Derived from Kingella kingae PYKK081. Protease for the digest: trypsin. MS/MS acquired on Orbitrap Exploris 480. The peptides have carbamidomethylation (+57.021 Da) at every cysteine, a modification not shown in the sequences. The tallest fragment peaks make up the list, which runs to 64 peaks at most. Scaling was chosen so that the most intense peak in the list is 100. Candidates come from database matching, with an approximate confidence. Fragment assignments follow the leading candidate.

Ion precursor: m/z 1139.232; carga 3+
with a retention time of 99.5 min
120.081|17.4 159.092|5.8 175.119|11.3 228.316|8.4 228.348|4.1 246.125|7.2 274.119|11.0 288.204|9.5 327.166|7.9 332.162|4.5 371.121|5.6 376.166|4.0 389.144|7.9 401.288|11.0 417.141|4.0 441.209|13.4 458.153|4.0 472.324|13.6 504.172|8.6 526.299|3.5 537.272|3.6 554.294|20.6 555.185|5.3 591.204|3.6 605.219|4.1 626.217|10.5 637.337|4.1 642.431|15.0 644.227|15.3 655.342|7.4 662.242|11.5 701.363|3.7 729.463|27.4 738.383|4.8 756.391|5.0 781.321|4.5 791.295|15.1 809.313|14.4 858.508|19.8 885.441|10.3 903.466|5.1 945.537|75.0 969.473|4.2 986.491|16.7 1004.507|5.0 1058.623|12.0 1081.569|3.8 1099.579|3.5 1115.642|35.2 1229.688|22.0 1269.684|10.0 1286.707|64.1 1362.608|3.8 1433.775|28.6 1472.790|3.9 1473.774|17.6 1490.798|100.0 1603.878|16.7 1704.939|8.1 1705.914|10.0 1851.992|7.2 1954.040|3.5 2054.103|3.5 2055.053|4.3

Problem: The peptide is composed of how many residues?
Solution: It has 32 residues.

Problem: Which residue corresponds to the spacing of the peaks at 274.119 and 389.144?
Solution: Difference 115.025, in line with aspartate (D) (residue mass 115.027).

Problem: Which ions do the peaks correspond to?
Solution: 175.119 is y1 | 288.204 is y2 | 401.288 is y3 | 472.324 is y4 | 642.431 is y6 | 729.463 is y7 | 858.508 is y8 | 945.537 is y9 | 1058.623 is y10 | 1115.642 is y11 | 1229.688 is y12 | 1286.707 is y13 | 1433.775 is y14 | 1490.798 is y15 | 1603.878 is y16 | 1704.939 is y17 | 1851.992 is y18 | 2054.103 is y20 | 274.119 is b2 | 389.144 is b3 | 504.172 is b4 | 591.204 is b5 | 662.242 is b6 | 809.313 is b7 | 1362.608 is b12 | 1269.684 is y13-NH3 | 1472.790 is y15-H2O | 1473.774 is y15-NH3 | 644.227 is b6-H2O | 791.295 is b7-H2O | 246.125 is a2 | 781.321 is a7 | 327.166 is internal PTQ | 417.141 is internal WDD | 441.209 is internal PTQN | 554.294 is internal PTQNI | 655.342 is internal PTQNIT | 120.081 is immonium F | 159.092 is immonium W

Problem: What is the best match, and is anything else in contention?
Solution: SWDDSAFPTQNITTFTIGFGNGLSESGLALLR 0.99

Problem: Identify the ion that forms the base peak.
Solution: The ion y15 gives the peak at m/z 1490.798; it corresponds to the last 15 residues (GFGNGLSESGLALLR), charge 1+.

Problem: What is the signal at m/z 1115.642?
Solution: The annotation at m/z 1115.642 is y11, which stands for the last 11 residues (GLSESGLALLR), charge 1+.